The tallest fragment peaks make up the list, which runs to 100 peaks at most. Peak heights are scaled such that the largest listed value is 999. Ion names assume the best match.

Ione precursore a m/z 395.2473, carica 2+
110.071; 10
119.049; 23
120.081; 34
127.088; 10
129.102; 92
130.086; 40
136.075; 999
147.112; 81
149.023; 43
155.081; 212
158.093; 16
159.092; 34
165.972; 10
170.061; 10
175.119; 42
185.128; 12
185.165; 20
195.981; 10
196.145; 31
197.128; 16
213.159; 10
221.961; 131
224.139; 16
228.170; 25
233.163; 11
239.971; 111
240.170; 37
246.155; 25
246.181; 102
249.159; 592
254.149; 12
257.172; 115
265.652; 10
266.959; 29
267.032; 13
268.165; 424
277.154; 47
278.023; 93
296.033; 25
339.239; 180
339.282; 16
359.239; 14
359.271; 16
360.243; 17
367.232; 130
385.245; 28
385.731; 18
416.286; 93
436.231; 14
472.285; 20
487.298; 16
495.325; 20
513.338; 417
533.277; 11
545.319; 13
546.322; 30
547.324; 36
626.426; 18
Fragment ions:
mz,ion
147.11,y1+
246.18,y2+
359.27,y3+
416.29,y4+
513.34,y5+
257.17,y5++
626.43,y6+
277.15,b2+
129.10,y1-H2O+
130.09,y1-NH3+
228.17,y2-H2O+
249.16,a2+
127.09,int PG-CO
155.08,int PG
185.17,int LV-CO
213.16,int LV
268.17,int LPG
367.23,int PGLV
136.08,Imm-Y
Best candidate: YLPGLVK, probability 99%
Chemical formula: C39H64N8O9 | Calculated monoisotopic mass: 788.4796 Da | Precursor error: +0.5 ppm | Explained intensity: 74% | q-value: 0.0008 | Precursor neutral mass: 788.480 Da | Stretches of unproven order: none

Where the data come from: The digest was prepared with trypsin. Fragmentation was carried out by HCD, with Q Exactive as the instrument.